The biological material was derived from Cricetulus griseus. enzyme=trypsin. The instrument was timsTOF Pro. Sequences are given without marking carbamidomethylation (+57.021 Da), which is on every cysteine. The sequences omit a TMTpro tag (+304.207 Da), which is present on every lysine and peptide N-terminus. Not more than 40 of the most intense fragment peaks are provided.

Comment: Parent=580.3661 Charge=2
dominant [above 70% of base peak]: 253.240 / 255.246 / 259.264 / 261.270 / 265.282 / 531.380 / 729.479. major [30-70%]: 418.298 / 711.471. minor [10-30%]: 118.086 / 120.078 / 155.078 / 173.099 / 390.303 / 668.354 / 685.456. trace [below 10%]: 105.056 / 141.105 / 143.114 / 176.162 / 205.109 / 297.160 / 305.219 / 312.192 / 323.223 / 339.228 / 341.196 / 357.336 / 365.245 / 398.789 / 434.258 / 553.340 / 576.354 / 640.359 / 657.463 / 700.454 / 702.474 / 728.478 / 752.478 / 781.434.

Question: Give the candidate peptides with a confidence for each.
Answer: ILPTLEAV - 0.95

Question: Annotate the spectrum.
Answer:
m/z 118.086: y1
m/z 312.192: internal LPT
m/z 390.303: a1
m/z 418.298: b1
m/z 531.380: b2
m/z 711.471: b4-H2O
m/z 729.479: b4

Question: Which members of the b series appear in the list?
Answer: b1, b2 and b4.

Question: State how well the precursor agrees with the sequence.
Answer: The error is -0.7 ppm, given a calculated m/z of 580.3665.

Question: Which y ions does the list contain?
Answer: y1.